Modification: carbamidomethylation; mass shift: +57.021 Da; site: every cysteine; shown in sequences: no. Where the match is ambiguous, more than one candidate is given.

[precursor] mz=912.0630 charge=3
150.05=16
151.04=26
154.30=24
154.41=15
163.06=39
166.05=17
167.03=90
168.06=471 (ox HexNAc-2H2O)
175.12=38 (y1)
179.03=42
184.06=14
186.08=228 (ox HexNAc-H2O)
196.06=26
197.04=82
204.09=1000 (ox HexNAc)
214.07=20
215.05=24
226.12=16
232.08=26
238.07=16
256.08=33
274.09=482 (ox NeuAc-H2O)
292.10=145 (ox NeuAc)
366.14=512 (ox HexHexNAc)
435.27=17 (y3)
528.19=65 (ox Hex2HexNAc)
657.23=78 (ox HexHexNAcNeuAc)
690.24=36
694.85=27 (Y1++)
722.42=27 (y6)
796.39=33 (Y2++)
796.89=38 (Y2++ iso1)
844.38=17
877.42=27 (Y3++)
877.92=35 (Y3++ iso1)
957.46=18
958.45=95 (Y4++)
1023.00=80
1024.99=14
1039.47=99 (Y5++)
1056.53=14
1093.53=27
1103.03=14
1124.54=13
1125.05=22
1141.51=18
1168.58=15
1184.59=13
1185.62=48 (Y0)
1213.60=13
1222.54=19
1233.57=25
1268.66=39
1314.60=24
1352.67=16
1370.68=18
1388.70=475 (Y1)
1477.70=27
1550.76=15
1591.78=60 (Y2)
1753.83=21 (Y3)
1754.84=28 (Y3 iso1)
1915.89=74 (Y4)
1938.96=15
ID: SYN[Glycan:HexNAc3Hex4NeuAc1]VTSVLFR
Probability: 0.90
Close rivals: -
Modified residues: an N-glycan of composition HexNAc3Hex4NeuAc1 on N3
Error: +1.2 ppm
Matched intensity: 80%
Neutral mass: 2733.167 Da

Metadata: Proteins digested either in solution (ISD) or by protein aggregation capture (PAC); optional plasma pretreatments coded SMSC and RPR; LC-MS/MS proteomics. The sample was digested using trypsin. These are HCD spectra.